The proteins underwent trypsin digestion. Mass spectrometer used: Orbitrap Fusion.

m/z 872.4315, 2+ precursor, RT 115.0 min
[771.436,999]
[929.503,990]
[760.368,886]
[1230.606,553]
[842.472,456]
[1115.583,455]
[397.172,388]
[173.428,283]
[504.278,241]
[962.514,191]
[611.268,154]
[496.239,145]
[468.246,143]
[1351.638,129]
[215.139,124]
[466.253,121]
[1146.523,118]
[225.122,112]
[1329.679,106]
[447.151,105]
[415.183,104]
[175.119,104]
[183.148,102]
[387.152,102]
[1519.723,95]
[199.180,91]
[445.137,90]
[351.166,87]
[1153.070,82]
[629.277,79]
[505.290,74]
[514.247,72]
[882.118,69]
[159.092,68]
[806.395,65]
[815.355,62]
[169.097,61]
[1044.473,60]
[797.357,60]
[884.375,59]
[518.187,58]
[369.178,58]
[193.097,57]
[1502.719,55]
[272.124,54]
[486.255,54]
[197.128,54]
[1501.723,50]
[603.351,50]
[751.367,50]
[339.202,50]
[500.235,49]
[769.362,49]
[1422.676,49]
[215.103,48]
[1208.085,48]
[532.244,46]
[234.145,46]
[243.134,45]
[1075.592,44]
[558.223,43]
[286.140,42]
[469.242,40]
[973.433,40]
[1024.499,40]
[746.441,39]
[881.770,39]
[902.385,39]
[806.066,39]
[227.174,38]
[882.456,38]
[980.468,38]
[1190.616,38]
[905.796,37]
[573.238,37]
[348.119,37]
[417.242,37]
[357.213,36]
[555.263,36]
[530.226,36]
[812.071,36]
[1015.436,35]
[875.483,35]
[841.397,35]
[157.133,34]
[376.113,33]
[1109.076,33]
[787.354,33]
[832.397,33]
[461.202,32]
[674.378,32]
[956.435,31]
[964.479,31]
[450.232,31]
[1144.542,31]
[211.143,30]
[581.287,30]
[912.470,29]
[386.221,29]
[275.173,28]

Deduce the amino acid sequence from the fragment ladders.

The precursor, m/z 872.4315 with charge state 2+, has neutral mass 1742.848 Da.

Stepping through the y ions from the C-terminus, beginning from water plus a proton (19.018):
y1 175.119: +156.101 = R
y3 417.242: +242.123 = a gap (could be E + L/I, or K + N, in either order)
y4 504.278: +87.036 = S
y5 603.351: +99.073 = V
y6 674.378: +71.027 = A
y7 771.436: +97.058 = P
y8 842.472: +71.036 = A
y9 929.503: +87.031 = S
y10 1115.583: +186.080 = W
y11 1230.606: +115.023 = D
y12 1329.679: +99.073 = V
y14 1501.723: +172.044 = a gap (could be D + G, in either order)
Subtract the last y ion from the whole peptide (MH+): 242.13 = a gap (could be E + L/I, or K + N, in either order)

Starting from a proton (1.007), the b series reads from the N-terminus:
b2 243.134: +242.127 = a gap (could be E + L/I, or K + N, in either order)
b4 415.183: +172.049 = a gap (could be D + G, in either order)
b5 514.247: +99.064 = V
b6 629.277: +115.030 = D
b7 815.355: +186.078 = W
b8 902.385: +87.030 = S
b9 973.433: +71.048 = A

Partial sequence: (242.127 Da)(172.049 Da)VDWSAPAVS(242.123 Da)R.

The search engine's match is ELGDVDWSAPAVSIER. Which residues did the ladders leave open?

242.127 Da is EL, whose residues add up to 242.127.
172.049 Da is GD, whose residues add up to 172.048.
242.123 Da is IE, whose residues add up to 242.127.
The whole peptide comes to 1742.848 Da, against 1742.848 measured.

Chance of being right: 99%
Interpreted peaks:
175.119 y(1)+
417.242 y(3)+
504.278 y(4)+
603.351 y(5)+
674.378 y(6)+
771.436 y(7)+
842.472 y(8)+
929.503 y(9)+
1115.583 y(10)+
1230.606 y(11)+
1329.679 y(12)+
1501.723 y(14)+
751.367 y(14)++
243.134 b(2)+
415.183 b(4)+
514.247 b(5)+
629.277 b(6)+
815.355 b(7)+
902.385 b(8)+
973.433 b(9)+
912.470 y(9)-NH3+
225.122 b(2)-H2O+
397.172 b(4)-H2O+
496.239 b(5)-H2O+
611.268 b(6)-H2O+
884.375 b(8)-H2O+
1422.676 b(14)-H2O+
215.139 a(2)+
486.255 a(5)+
169.097 int. AP
215.103 int. DV
272.124 int. GDV
286.140 int. LGD
339.202 int. APAV
387.152 int. GDVD
159.092 imm. W
1502.719 y(14)+ M+1